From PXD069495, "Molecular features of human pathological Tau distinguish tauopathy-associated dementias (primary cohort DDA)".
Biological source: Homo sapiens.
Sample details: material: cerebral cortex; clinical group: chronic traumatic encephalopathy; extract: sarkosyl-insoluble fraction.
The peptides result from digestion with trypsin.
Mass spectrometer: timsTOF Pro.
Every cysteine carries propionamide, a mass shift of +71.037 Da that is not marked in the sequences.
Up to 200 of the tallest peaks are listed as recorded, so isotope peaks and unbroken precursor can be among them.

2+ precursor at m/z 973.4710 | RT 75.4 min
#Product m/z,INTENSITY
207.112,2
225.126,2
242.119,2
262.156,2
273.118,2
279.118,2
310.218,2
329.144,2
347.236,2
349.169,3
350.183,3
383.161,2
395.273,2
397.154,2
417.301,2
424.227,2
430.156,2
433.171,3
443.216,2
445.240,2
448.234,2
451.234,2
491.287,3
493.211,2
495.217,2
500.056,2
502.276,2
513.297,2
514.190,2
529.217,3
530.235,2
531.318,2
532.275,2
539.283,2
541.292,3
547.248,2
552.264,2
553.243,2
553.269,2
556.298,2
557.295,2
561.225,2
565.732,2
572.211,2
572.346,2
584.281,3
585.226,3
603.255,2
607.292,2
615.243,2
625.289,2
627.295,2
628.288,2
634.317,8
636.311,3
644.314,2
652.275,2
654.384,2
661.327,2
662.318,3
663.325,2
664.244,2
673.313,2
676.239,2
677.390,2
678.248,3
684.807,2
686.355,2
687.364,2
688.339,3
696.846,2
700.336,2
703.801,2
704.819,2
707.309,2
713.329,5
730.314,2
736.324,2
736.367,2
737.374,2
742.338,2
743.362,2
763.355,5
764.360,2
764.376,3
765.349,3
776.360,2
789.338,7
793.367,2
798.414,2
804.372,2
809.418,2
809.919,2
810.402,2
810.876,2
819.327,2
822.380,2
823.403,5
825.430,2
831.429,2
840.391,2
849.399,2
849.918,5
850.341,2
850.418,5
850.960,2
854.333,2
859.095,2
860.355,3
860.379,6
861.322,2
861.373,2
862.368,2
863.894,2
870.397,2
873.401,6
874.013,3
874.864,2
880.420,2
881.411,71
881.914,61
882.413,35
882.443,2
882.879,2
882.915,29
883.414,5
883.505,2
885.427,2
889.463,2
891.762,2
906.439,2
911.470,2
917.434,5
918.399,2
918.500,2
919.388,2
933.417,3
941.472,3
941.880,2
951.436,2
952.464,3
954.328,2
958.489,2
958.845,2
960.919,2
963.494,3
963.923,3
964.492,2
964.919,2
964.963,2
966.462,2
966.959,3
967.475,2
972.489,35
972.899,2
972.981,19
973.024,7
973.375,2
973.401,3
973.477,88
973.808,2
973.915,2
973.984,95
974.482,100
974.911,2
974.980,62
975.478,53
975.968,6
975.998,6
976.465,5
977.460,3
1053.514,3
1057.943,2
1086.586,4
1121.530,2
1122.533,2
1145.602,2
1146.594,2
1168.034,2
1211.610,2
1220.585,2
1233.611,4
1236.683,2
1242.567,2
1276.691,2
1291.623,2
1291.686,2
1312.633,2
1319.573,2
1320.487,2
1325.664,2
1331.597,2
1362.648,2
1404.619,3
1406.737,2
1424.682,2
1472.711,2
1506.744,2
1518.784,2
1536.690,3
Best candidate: IAPQCEM[Oxidation]IPIEWVCR
Est. probability: 0.99
Theoretical neutral mass: 1944.9260 Da
Matched intensity: 55%
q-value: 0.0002
Protein's organism: Homo sapiens
Measured neutral mass: 1944.927 Da
Cleavage: one end was not made by the enzyme
Residues whose order the peaks leave open: I1-A2, P3-Q4, I8-I10, C14-R15
Labelled peaks: 974.48 -> prec^2 13C2 | 973.98 -> prec^2 13C | 973.48 -> prec^2 | 881.41 -> y13^2 | 974.98 -> prec^2 13C3 | 881.91 -> y13^2 13C | 882.41 -> y13^2 13C2 | 882.92 -> y13^2 13C3 | 634.32 -> y4 | 763.36 -> y5 | 713.33 -> b6 | 1086.59 -> y8 | 1233.61 -> y9 | 584.28 -> b5 | 860.36 -> b7 | 1536.69 -> y11 | 941.47 -> prec-CH4SO^2 | 349.17 -> y2 | 673.31 -> y10-NH3^2 | 676.24 -> internal-PQCEM[Oxidation] | 1472.71 -> y11-CH4SO | 1362.65 -> y10 | 964.96 -> prec-NH3^2 | 1312.63 -> b11 | 448.23 -> y3 | 764.36 -> y5 13C